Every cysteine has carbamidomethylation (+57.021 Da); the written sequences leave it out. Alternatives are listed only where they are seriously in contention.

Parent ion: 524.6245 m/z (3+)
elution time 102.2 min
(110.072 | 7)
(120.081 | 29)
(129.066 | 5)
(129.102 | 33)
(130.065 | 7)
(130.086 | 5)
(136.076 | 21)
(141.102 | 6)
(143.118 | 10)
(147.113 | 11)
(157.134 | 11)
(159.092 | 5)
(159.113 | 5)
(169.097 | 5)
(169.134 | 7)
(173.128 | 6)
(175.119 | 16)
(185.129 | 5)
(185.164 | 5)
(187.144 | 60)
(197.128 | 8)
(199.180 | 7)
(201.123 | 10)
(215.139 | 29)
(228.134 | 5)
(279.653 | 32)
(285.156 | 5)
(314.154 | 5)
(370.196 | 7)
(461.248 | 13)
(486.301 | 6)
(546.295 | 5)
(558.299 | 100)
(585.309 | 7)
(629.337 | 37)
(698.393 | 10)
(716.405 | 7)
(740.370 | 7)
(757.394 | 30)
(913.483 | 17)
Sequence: TLLSMIGVQAPANTR - 99%
Formula: C67H118N20O21S | Share of listed intensity explained: 68% | Bonds covered: 9 of 14 | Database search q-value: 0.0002 | Precursor neutral mass: 1570.852 Da
Assignments: int AP-28 at 141.102, int AP at 169.097, int LS-28 at 173.128, y1 at 175.119, a2 at 187.144, b2-18 at 197.128, int LS at 201.123, b2 at 215.139, int VQ at 228.134, y5^2 at 279.653, int GVQ at 285.156, y7-18^2 at 370.196, y4 at 461.248, b5 at 546.295, y5 at 558.299, y6 at 629.337, b7-18 at 698.393, b7 at 716.405, y7-17 at 740.370, y7 at 757.394, y9 at 913.483

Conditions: Digestion: trypsin.